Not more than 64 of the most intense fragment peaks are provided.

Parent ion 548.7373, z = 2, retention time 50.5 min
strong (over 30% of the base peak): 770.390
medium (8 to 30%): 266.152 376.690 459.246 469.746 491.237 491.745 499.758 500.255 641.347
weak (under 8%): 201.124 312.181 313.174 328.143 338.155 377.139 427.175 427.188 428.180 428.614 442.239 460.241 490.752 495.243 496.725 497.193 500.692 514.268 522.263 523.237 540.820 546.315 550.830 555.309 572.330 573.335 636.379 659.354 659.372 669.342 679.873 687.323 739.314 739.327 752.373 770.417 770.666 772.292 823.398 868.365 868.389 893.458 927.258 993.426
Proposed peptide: DLES(ph)LFHR, probability 0.99
Mods: phosphorylation on S4; Molecular formula: C45H70N13O17P; Monoisotopic mass: 1095.4750 Da; Mass error: -13.6 ppm; Intensity explained: 56%; Bond coverage: 6 of 7; Species: Homo sapiens
Ion assignments: {"201.12": "a2", "312.18": "y2", "427.19": "b4-H3PO4", "442.24": "y7-H3PO4++", "459.25": "y3", "491.24": "y7++", "499.76": "p-H3PO4++", "500.26": "p-H3PO4++ M+1", "555.31": "y4-NH3", "572.33": "y4", "641.35": "y5-H3PO4", "687.32": "b6-H3PO4", "739.33": "y5", "770.39": "y6-H3PO4", "868.37": "y6"}

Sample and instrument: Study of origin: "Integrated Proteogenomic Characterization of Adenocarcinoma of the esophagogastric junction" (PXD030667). The sample was obtained from Homo sapiens. Digestion was done with trypsin. Data acquired on autoflex.